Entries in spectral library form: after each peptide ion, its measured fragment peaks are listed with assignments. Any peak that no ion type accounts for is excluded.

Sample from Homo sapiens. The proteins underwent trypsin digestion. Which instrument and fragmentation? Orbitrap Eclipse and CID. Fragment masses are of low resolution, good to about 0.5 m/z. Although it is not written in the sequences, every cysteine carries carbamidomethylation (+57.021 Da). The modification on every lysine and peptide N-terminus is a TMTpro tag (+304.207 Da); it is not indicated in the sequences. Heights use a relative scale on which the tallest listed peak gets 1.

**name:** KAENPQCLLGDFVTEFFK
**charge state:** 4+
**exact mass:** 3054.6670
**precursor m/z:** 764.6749
451.29:1.00 y1
452.34:0.17 y1+i
526.37:0.09 b4(2+)
598.35:0.87 y2
599.35:0.22 y2+i
638.81:0.08 b6(2+)
718.87:0.09 b7(2+)
745.43:0.33 y3
775.64:0.15 b8(2+)
810.85:0.11 y11(2+)
832.13:0.42 b9(2+)
860.83:0.13 b10(2+)
874.53:0.10 y4
918.21:0.47 b11(2+)
975.50:0.14 y5
991.77:0.29 b12(2+)
1041.24:0.44 b13(2+)
1091.94:0.09 b14(2+)
1156.30:0.18 b15(2+)
Confidence: 99%